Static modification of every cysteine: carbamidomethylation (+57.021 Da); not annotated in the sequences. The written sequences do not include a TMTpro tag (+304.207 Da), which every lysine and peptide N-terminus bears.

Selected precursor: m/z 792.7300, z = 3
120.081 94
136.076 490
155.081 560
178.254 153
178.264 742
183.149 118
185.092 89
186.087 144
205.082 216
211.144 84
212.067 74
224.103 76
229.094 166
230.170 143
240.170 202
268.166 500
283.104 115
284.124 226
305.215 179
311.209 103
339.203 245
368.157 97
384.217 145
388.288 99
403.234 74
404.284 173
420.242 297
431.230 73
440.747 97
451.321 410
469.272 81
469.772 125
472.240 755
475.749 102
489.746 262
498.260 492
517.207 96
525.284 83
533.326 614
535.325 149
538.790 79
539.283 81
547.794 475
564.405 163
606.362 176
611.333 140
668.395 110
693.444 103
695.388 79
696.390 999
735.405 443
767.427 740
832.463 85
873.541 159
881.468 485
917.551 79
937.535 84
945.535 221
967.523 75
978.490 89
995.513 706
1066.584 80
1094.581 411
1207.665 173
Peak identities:
imm. Y 136.076
int. PG 155.081
int. AN 186.087
y(2) 205.082
int. NN 229.094
int. PGI 268.166
cleaved tag 305.215
int. PGIA 339.203
b(1) 420.242
int. YPGI 431.230
y(5) 472.240
b(2) 533.326
a(3) 668.395
b(3) 696.390
b(4) 767.427
b(5) 881.468
a(6) 967.523
b(6)-17 978.490
b(6) 995.513
a(7) 1066.584
b(7) 1094.581
b(8) 1207.665
Match: DLYANNVLSGGTTMYPGIAD (prob. 99%)
Mods: only the fixed ones
Share of listed intensity explained: 53%
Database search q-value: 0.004
Measured neutral mass: 2375.168 Da

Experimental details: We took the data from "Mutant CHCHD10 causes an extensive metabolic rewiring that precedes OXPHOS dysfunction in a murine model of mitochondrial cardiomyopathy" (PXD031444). The sample comes from Mus musculus. Recorded for this sample: material: heart. Enzyme used for proteolysis: trypsin. Instrument: Orbitrap Fusion Lumos, HCD.